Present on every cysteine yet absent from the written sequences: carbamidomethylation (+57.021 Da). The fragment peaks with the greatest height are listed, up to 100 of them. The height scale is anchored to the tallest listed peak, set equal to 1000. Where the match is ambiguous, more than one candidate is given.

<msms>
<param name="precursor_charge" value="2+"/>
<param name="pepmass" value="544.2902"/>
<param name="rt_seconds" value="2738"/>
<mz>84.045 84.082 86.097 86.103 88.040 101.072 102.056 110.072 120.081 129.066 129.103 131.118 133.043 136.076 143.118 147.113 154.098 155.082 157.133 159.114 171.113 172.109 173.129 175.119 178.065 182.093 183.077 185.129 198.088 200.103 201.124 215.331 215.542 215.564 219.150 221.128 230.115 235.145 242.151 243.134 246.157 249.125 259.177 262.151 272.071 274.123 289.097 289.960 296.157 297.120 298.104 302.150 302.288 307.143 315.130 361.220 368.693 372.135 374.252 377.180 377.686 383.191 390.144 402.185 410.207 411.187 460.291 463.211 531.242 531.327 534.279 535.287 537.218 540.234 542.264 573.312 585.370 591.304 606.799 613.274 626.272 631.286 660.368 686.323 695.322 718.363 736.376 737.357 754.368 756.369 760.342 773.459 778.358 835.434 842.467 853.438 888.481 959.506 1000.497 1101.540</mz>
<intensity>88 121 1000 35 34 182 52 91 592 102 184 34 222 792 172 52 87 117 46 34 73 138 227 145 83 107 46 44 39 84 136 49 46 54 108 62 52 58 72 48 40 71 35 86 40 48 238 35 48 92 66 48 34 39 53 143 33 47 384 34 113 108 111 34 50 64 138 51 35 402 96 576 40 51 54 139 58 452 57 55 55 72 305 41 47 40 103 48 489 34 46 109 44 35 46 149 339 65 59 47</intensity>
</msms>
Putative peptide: QADLEAVVSR [confident]
Modified residues: none
Elemental formula: C45H78N14O17
Calculated monoisotopic mass: 1086.5669 Da
Precursor mass error: -1.0 ppm
Cleavages seen: 8 of 9
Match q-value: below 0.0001
Protein: DEP domain-containing protein (Esi_0120_0001, D7FIE7)
Location: 139-148
Observed mass: 1086.566 Da
Residues whose order the peaks leave open: Q1-A2
Peaks accounted for:
m/z 84.045: immonium E-H2O
m/z 86.097: immonium L/I
m/z 88.040: immonium D
m/z 101.072: a1
m/z 102.056: immonium E
m/z 172.109: a2
m/z 175.119: y1
m/z 182.093: b2-H2O
m/z 183.077: b2-NH3
m/z 200.103: b2
m/z 262.151: y2
m/z 297.120: b3-H2O
m/z 298.104: b3-NH3
m/z 315.130: b3
m/z 361.220: y3
m/z 410.207: b4-H2O
m/z 411.187: b4-NH3
m/z 460.291: y4
m/z 531.327: y5
m/z 535.287: precursor-H2O(2+)
m/z 540.234: b5-NH3
m/z 660.368: y6
m/z 773.459: y7
m/z 888.481: y8

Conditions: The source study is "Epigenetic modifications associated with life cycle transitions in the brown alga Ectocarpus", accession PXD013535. Sample from Ectocarpus siliculosus. Conditions of this sample: strain: Ec32; material: histones from isolated nuclei; extract: acid-extracted histones, SDS-PAGE gel band, protease digest. Protein cleavage by trypsin. Fragmentation was carried out by HCD, with Q Exactive HF-X as the instrument.